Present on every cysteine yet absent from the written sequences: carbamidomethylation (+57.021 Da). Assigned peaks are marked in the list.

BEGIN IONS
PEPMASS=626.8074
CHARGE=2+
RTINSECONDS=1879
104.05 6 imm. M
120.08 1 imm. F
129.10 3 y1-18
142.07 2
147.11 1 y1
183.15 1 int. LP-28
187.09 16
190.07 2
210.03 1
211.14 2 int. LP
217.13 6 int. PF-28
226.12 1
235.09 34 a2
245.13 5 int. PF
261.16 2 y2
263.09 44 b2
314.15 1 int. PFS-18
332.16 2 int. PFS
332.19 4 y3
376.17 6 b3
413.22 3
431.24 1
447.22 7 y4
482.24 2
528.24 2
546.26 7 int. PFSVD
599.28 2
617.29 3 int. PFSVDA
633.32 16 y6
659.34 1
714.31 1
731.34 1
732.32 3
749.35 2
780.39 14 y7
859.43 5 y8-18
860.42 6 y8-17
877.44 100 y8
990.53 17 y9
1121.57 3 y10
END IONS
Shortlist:
#1 MMLPFSVDANK [0.99]
Elemental formula: C55H89N13O16S2
Precursor error: +0.9 ppm
Bond coverage: 9 of 10
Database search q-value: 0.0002

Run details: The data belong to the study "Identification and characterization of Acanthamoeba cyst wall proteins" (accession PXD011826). The specimen is from Acanthamoeba castellanii str. Neff. Cysts bead-beaten, cyst walls purified on Percoll gradient and membrane filtration, reduced, alkylated, trypsin or chymotrypsin digestion; C18 nanoUPLC, 2-40% ACN gradient 40 or 90 min, Q Exactive or Q Exactive HF, data-dependent. Conditions of this sample: strain: Neff; material: purified mature cyst walls. Peptides were produced with trypsin as the protease.